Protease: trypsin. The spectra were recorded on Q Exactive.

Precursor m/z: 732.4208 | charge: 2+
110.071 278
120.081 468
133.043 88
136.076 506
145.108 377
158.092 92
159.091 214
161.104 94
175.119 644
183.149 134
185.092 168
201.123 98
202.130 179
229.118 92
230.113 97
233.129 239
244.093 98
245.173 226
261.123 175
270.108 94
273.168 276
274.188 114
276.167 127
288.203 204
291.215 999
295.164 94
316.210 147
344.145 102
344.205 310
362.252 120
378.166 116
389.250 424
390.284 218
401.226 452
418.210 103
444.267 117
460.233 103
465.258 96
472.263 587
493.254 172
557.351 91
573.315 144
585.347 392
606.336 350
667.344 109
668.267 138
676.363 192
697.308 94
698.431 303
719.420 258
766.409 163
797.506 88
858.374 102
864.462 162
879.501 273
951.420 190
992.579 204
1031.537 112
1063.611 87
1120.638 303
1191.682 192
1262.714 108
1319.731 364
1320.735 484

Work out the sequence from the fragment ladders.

Precursor m/z 732.4208 at 2+ works out to 1462.827 Da neutral mass.

The y ions, taken from the C-terminus, build up from water plus a proton (19.018):
y1 175.119: +156.101 = R
y2 276.167: +101.048 = T
y3 389.250: +113.083 = L/I
y5 667.344: +278.094 = a gap consistent with D + Y, or F + M, or M + M(+15.99)
y6 766.409: +99.065 = V
y7 879.501: +113.092 = L/I
y8 992.579: +113.078 = L/I
y9 1063.611: +71.032 = A
y10 1120.638: +57.027 = G
y11 1191.682: +71.044 = A
y12 1262.714: +71.032 = A
Delta mass, final y ion to intact peptide (MH+): 201.12 = G with the terminal +144.10

The b-ion series, read from the N-terminus, with a start of 1.007 (one proton):
b1 202.130: +201.123 = G with the terminal +144.10
b2 273.168: +71.038 = A
b3 344.205: +71.037 = A
b4 401.226: +57.021 = G
b5 472.263: +71.037 = A
b6 585.347: +113.084 = L/I
b7 698.431: +113.084 = L/I
b8 797.506: +99.075 = V

From these steps alone: [+144.1021]-GAAGALLV[gap 278.094]LTR. L stands for leucine or isoleucine, which have the same mass.

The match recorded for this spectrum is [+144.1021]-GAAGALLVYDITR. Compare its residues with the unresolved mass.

- YD: calculated 278.090, observed 278.094
The whole peptide comes to 1462.827 Da, against 1462.827 measured.

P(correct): 99%
Annotated peaks: [(136.08, "Imm-Y"), (145.11, "tag ion"), (158.09, "y1-NH3"), (175.12, "y1"), (201.12, "internal DI-CO"), (202.13, "b1"), (229.12, "internal DI"), (245.17, "a2"), (273.17, "b2"), (276.17, "y2"), (316.21, "a3"), (344.21, "b3"), (378.17, "internal VYD"), (389.25, "y3"), (401.23, "b4"), (444.27, "a5"), (472.26, "b5"), (557.35, "a6"), (585.35, "b6"), (667.34, "y5"), (698.43, "b7"), (766.41, "y6"), (797.51, "b8"), (879.50, "y7"), (992.58, "y8"), (1063.61, "y9"), (1120.64, "y10"), (1191.68, "y11"), (1262.71, "y12")]